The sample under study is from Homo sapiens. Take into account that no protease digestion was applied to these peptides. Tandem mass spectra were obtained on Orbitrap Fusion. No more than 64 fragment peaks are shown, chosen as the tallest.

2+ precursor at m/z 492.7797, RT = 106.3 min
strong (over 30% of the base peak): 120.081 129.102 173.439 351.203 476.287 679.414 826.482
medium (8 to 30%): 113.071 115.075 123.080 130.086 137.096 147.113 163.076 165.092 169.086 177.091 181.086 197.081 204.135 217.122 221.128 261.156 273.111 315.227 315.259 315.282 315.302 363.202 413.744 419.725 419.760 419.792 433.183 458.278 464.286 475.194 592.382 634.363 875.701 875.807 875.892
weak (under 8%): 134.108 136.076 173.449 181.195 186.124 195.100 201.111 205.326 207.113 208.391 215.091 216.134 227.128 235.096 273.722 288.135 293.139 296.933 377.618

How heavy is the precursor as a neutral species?
Taking the proton mass 1.00728 off the m/z and then multiplying by 2 gives 983.545 Da.

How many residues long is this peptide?
9 amino acid residues.

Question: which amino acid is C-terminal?
Lysine (K).

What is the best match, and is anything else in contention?
GTFSKLFGK
P(correct): 99%

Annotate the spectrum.
120.081	immonium F
129.102	y1-H2O
130.086	y1-NH3
147.113	y1
186.124	y2-H2O
204.135	y2
288.135	b3-H2O
351.203	y3
363.202	FSK internal
413.744	y7++
419.725	b8++
464.286	y4
476.287	FSKL internal
592.382	y5
634.363	b6
679.414	y6
826.482	y7

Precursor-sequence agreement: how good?
Taking 492.7793 as the calculated m/z, the error equals +0.8 ppm.

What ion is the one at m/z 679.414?
At m/z 679.414: y6, corresponding to the last 6 residues (SKLFGK), charge 1+.

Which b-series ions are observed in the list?
b6 and b8.